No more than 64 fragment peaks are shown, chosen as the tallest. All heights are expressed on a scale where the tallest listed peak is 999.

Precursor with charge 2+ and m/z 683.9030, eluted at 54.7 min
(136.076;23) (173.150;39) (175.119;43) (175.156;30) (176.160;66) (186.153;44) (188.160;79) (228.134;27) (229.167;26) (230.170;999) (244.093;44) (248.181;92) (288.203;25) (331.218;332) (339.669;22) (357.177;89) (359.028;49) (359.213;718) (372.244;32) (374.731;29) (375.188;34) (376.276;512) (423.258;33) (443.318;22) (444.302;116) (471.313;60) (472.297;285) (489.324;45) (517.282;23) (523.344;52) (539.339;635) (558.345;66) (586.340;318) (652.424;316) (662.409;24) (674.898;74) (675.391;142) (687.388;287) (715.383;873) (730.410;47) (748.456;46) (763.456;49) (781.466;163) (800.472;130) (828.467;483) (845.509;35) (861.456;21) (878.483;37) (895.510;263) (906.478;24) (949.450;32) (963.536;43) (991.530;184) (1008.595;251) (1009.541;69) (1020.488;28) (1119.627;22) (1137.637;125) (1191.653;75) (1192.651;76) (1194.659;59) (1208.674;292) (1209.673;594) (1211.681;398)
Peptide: [+229.1629]-ELNEIYK[+229.1629]
Probability: 0.99
Mods: a TMT 6/10/11-plex tag on the N-terminus and a TMT 6/10/11-plex tag on K7 | Chemical formula: C57[13C]8H105N11[15N]2O18 | Monoisotopic mass: 1365.7910 Da | Precursor error: +0.4 ppm | Intensity explained: 73% | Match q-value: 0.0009 | Observed mass: 1365.791 Da | Order taken from the database: none
Peaks accounted for: 136.076 -> imm Y, 228.134 -> int. LN, 230.170 -> whole tag, 244.093 -> int. NE, 331.218 -> a1+, 357.177 -> int. LNE, 359.213 -> b1+, 376.276 -> y1+, 444.302 -> a2+, 472.297 -> b2+, 539.339 -> y2+, 558.345 -> a3+, 586.340 -> b3+, 652.424 -> y3+, 674.898 -> precursor-H2O++, 675.391 -> precursor-NH3++, 687.388 -> a4+, 715.383 -> b4+, 763.456 -> y4-H2O+, 781.466 -> y4+, 800.472 -> a5+, 828.467 -> b5+, 878.483 -> y5-NH3+, 895.510 -> y5+, 963.536 -> a6+, 991.530 -> b6+, 1008.595 -> y6+

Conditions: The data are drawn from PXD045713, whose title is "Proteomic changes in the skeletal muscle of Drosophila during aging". Organism of origin: Drosophila melanogaster. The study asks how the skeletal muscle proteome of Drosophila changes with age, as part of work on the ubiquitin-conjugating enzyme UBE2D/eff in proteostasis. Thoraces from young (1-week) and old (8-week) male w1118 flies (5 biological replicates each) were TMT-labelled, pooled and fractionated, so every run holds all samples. Experimental condition: run type: fraction series; strain: w1118; material: thorax (skeletal muscle), male; mixed conditions: age 1 week and 8 weeks; fraction: 13. Protease: trypsin. Acquired on Orbitrap Fusion with HCD.